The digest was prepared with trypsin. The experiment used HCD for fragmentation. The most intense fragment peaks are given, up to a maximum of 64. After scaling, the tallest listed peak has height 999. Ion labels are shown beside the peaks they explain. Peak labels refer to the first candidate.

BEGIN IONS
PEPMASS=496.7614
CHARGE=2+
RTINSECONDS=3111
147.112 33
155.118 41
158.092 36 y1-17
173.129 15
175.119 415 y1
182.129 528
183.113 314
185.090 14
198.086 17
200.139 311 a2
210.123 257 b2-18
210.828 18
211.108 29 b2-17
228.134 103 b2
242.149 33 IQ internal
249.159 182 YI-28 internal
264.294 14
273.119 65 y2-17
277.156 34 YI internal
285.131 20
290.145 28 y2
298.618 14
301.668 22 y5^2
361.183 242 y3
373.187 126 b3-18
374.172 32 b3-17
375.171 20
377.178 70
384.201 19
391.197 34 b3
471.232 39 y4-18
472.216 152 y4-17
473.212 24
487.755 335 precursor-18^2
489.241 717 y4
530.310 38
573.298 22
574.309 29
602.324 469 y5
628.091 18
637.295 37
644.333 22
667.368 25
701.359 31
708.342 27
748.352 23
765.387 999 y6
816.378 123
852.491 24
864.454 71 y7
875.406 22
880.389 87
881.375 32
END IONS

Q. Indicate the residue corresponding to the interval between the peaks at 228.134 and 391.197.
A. The two peaks differ by 163.063; this matches tyrosine (Y), residue mass 163.063.

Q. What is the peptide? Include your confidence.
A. QVYIQADR (99%)

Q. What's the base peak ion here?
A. m/z 765.387, ion y6, the last 6 residues (YIQADR), charge 1+.

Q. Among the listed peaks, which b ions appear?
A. b2 and b3.

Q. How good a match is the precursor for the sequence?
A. The theoretical m/z is 496.7616, which gives an error of -0.4 ppm.